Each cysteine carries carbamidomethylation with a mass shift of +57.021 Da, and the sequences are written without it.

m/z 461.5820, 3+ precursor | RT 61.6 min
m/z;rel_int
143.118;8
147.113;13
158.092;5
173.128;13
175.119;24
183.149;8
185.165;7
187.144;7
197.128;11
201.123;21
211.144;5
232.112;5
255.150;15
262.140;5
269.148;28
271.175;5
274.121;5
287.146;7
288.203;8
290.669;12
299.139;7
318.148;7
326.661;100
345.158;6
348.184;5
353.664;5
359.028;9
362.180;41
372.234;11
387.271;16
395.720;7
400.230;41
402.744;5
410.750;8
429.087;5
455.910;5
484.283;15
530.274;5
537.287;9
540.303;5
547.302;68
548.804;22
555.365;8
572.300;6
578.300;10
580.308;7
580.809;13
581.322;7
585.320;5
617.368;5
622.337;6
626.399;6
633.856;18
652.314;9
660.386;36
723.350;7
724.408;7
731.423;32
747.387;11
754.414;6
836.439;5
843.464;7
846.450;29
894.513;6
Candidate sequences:
* (carb)-RSLHDALCVIR: 50%
* (carb)-RSIHDALCVIR: 50%
The I/L forms fit the peaks equally well.
Measured neutral mass: 1381.724 Da
Peak identities, taking the likeliest candidate: 158.09 = y1-NH3, 173.13 = int(SL-CO), 175.12 = y1, 201.12 = int(SL), 269.15 = b4^2+, 271.18 = y2-NH3, 274.12 = int(LC), 287.15 = b2, 288.20 = y2, 318.15 = b5-NH3^2+, 326.66 = b5^2+, 345.16 = int(ALC), 353.66 = b6-NH3^2+, 362.18 = b6^2+, 372.23 = a3, 387.27 = y3, 400.23 = b3, 455.91 = prec-NH3^3+, 530.27 = y4-NH3, 537.29 = b4, 547.30 = y4, 548.80 = y9^2+, 652.31 = b5, 660.39 = y5, 723.35 = b6, 731.42 = y6, 836.44 = b7, 846.45 = y7

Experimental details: The sample originates from Homo sapiens. Conditions of this sample: strain: NB4; material: cells; medium: RPMI-1640; method: label-free nanoLC-MS/MS, Q Exactive, Top10 HCD. Cleavage enzyme: trypsin. Fragmentation by HCD.